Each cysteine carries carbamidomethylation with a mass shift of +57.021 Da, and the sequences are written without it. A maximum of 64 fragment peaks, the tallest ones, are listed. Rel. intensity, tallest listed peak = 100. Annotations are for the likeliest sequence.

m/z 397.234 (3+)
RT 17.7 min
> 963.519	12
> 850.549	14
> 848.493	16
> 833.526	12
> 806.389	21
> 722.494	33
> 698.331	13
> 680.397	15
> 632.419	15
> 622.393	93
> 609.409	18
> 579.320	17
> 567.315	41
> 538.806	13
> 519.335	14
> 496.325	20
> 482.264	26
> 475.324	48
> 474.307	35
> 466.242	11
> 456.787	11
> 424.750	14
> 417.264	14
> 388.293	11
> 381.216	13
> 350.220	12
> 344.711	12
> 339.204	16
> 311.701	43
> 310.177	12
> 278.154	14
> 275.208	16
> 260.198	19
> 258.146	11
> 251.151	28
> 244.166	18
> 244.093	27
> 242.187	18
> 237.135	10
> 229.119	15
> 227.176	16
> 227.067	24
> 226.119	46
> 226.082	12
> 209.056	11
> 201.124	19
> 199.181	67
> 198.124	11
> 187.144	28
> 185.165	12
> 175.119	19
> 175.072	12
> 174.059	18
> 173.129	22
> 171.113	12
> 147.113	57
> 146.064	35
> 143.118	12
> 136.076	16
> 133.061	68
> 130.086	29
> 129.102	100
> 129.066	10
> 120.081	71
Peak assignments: {"y1 +K": 147.113, "y2 +M": 278.154, "y4 +KI": 519.335, "y5 +I": 632.419, "y7 +SE": 848.493, "y7^2+": 424.750, "y8 +D": 963.519, "y8^2+": 482.264, "y9^2+ +L": 538.806, "b2 +LL": 227.176, "y1-H2O": 129.102, "y1-NH3": 130.086, "a2": 199.181}
Possible peptides:
- LLDSEIKIMK (0.99)
Formula: C53H96N12O16S; Monoisotopic mass: 1188.6788 Da; Share of listed intensity explained: 25%; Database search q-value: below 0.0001; Protein: 26S proteasome regulatory subunit 6A (Psmc3, O88685); Observed mass: 1188.680 Da
Probably mixed in: DQPQLLVHLK [z=3] - b2 244.093, y2 260.198, y4 496.325, y5 609.409, y6 722.494, y7 850.549

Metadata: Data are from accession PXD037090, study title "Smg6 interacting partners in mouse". The sample derives from Mus musculus. Conditions of this sample: material: chromatoid body from testis; genotype: control (Smg6 floxed, Ngn3-Cre negative); extract: DDX4 immunoprecipitation (chromatoid body isolation). Digested with trypsin. Spectra from LTQ Orbitrap Elite, fragmentation method HCD.